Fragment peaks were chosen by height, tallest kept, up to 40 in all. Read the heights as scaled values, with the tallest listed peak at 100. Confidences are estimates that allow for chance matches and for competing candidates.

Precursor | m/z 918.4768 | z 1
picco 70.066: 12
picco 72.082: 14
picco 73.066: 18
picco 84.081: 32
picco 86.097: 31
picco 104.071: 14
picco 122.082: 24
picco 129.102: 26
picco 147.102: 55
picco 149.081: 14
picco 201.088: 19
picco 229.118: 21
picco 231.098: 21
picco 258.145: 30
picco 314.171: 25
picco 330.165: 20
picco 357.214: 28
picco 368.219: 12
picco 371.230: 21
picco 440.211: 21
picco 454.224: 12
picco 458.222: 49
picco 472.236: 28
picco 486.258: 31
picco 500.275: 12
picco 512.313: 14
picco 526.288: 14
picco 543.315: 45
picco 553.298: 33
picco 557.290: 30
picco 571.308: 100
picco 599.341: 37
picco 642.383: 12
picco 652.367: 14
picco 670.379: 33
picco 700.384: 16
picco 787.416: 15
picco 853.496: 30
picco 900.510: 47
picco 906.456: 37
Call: AEITGVVET (confidence 0.99)
Molecular formula: C39H67N9O16 | Matched intensity: 50% | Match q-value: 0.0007 | From protein: RNA polymerase-associated protein RTF1 homolog (RTF1, Q92541) | Residues: 403-411 | Measured neutral mass: 917.470 Da
Matched peaks:
72.082,Imm-V
86.097,Imm-L/I
201.088,b2
231.098,y2-H2O
258.145,internal TGV
314.171,b3
330.165,y3-H2O
357.214,internal TGVV
371.230,internal ITGV
454.224,b5-H2O
472.236,b5
486.258,y5-H2O
543.315,a6
553.298,b6-H2O
571.308,b6
642.383,a7
652.367,b7-H2O
670.379,b7
700.384,y7-H2O

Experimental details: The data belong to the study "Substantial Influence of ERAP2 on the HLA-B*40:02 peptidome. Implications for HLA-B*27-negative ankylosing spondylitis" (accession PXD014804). The sample analysed here came from Homo sapiens. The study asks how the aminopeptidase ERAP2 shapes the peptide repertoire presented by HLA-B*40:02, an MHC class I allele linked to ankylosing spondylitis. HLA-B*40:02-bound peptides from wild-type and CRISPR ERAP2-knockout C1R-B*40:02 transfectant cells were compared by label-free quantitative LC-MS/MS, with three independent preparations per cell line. Experimental condition: strain: HMy2.C1R transfected with HLA-B*40:02; material: B lymphoblastoid cells; extract: HLA class I-bound peptides (W6/32 immunoaffinity, acid elution). Note that the peptides were measured with no protease digestion. Instrument: Q Exactive; fragmentation: HCD.